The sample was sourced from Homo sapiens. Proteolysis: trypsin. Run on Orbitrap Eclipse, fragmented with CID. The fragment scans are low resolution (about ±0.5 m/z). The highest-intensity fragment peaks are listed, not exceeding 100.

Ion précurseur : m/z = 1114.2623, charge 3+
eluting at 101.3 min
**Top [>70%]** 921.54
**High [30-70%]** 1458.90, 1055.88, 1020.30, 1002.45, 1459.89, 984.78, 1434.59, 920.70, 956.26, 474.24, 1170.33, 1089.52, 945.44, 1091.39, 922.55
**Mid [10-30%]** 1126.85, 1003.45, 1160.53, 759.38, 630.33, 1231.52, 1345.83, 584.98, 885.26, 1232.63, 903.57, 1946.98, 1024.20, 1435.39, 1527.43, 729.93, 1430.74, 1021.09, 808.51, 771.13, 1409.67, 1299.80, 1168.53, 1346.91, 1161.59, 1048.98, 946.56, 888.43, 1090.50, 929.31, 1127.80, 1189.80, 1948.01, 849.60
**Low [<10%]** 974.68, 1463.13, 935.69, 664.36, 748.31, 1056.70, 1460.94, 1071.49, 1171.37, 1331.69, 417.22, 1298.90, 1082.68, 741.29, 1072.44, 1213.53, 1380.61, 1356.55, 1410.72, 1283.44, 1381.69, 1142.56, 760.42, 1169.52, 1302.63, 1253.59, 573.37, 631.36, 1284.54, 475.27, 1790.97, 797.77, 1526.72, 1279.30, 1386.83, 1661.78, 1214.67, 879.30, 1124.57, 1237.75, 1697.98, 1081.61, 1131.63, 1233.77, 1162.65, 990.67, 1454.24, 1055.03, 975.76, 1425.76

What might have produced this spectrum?
(tmtpro)-SSLESIPLTLLPAAAAAGAAAASGGEEGVGGAGGR
Confidence: 99%
Could also be: none in contention

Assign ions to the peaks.
| m/z | ion |
|---|---|
| 417.22 | y5 |
| 474.24 | y6 |
| 573.37 | y7 |
| 630.33 | y8 |
| 759.38 | y9 |
| 888.43 | y10 |
| 945.44 | y11 |
| 1002.45 | y12 |
| 1089.52 | y13 |
| 1160.53 | y14 |
| 1231.52 | y15 |
| 1302.63 | y16 |
| 1430.74 | y18 |
| 1055.03 | y26++ |
| 808.51 | b5 |
| 921.54 | b6 |
| 1131.63 | b8 |
| 1345.83 | b10 |
| 1458.90 | b11 |
| 729.93 | b11++ |
| 1697.98 | b14 |
| 920.70 | b16++ |
| 956.26 | b17++ |
| 984.78 | b18++ |
| 1020.30 | b19++ |
| 1055.88 | b20++ |
| 1091.39 | b21++ |
| 1126.85 | b22++ |
| 1170.33 | b23++ |
| 1434.59 | b29++ |
| 1463.13 | b30++ |
| 1526.72 | b32++ |
| 741.29 | y9-H2O |
| 1071.49 | y13-H2O |
| 1142.56 | y14-H2O |
| 1213.53 | y15-H2O |
| 903.57 | b6-H2O |
| 1189.80 | b24-H2O++ |
| 885.26 | b15++ or y23-NH3++ |
| 475.27 | y6 13C |
| 631.36 | y8 13C |
| 760.42 | y9 13C |
| 922.55 | b6 13C |
| 946.56 | y11 13C |
| 1003.45 | y12 13C |
| 1090.50 | y13 13C |
| 1161.59 | y14 13C |
| 1346.91 | b10 13C |
| 1459.89 | b11 13C |